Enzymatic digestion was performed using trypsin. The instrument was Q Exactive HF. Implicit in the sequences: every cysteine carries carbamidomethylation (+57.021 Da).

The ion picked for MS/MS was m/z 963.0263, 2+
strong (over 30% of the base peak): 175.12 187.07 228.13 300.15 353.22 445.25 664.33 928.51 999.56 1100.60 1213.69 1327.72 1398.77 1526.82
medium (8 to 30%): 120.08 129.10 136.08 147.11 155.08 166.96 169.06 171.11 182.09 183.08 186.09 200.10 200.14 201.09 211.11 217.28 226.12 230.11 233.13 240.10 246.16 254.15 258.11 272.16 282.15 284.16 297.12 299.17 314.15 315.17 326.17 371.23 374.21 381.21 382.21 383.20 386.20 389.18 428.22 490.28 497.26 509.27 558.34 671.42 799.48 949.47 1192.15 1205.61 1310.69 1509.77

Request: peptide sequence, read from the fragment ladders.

Converting the precursor at m/z 963.0263 (2+) to neutral mass gives 1924.038 Da.

Reading the y ions from the C-terminus, with water plus a proton (19.018) as the start:
y1 175.12: +156.10 = R
y2 246.16: +71.04 = A
y3 374.21: +128.05 = Q
y4 445.25: +71.04 = A
y5 558.34: +113.09 = L/I
y6 671.42: +113.08 = L/I
y7 799.48: +128.06 = Q
y8 928.51: +129.03 = E
y9 999.56: +71.05 = A
y10 1100.60: +101.04 = T
y11 1213.69: +113.09 = L/I
y12 1327.72: +114.03 = N
y13 1398.77: +71.05 = A
y14 1526.82: +128.05 = Q
Taking the last y ion from MH+ leaves 398.23 = residues left unassigned

b series, read from the N-terminus, starting from a proton (1.007):
b ion 187.07: +186.06 = a gap that fits W, or A + D, or E + G (order open)
b ion 300.15: +113.08 = L/I

Joining the ladders at b 300.15 and y 1526.82: 99.08 = V

Sequence with mass gaps: [gap 186.06]LVQANLTAEQLLAQAR. L = Leu or Ile.

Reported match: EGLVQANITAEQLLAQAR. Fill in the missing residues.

EG weighs 186.064, for the gap of 186.06.
Its calculated mass is 1924.038 Da, and the precursor gives 1924.038.

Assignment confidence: 99%
Marked peaks:
* 169.06 = b2-H2O
* 171.11 = internal GL
* 175.12 = y1
* 183.08 = internal AE-H2O
* 186.09 = internal AN
* 187.07 = b2
* 200.10 = internal QA
* 200.14 = internal VQ-CO
* 201.09 = internal AE
* 228.13 = internal VQ
* 230.11 = internal EQ-CO
* 240.10 = internal EQ-H2O
* 246.16 = y2
* 258.11 = internal EQ
* 272.16 = a3
* 282.15 = b3-H2O
* 299.17 = internal VQA
* 300.15 = b3
* 314.15 = internal QAN
* 374.21 = y3
* 381.21 = b4-H2O
* 428.22 = y4-NH3
* 445.25 = y4
* 509.27 = b5-H2O
* 558.34 = y5
* 671.42 = y6
* 799.48 = y7
* 928.51 = y8
* 999.56 = y9
* 1100.60 = y10
* 1213.69 = y11
* 1327.72 = y12
* 1398.77 = y13
* 1526.82 = y14